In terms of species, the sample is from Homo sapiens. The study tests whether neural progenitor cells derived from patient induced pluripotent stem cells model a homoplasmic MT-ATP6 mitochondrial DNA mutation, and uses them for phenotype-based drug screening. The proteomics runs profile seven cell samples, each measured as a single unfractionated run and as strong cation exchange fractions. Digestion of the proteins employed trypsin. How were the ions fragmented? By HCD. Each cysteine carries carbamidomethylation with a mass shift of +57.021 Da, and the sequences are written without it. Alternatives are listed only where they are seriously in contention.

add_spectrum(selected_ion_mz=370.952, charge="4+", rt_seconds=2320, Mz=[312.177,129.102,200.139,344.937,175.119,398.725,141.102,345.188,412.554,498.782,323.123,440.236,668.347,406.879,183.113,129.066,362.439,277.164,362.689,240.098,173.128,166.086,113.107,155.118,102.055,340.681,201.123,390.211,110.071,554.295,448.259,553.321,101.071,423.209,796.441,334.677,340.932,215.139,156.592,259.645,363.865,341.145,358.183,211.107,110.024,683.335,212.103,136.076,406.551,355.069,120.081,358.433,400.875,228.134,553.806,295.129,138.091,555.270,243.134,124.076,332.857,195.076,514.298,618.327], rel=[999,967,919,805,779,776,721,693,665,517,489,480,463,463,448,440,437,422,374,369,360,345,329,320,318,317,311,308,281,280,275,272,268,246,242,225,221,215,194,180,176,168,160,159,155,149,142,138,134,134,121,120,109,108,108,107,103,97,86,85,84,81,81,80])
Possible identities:
1. NLEQTVKDLQHR	99%
Chemical formula: C62H105N21O21
Share of listed intensity explained: 43%
Bond coverage: 9 of 11
Measured neutral mass: 1479.779 Da
Residues the ladder does not order: N1-L2, E3-Q4
Fragment ions: 175.12 = y1+, 312.18 = y2+, 156.59 = y2++, 440.24 = y3+, 553.32 = y4+, 277.16 = y4++, 668.35 = y5+, 334.68 = y5++, 796.44 = y6+, 398.73 = y6++, 448.26 = y7++, 498.78 = y8++, 332.86 = y8+++, 228.13 = b2+, 423.21 = y3-NH3+, 390.21 = y6-NH3++, 553.81 = y9-H2O++, 554.30 = y9-NH3++, 618.33 = y10-H2O++, 211.11 = b2-NH3+, 200.14 = a2+, 101.07 = immonium Q, 102.06 = immonium E, 110.07 = immonium H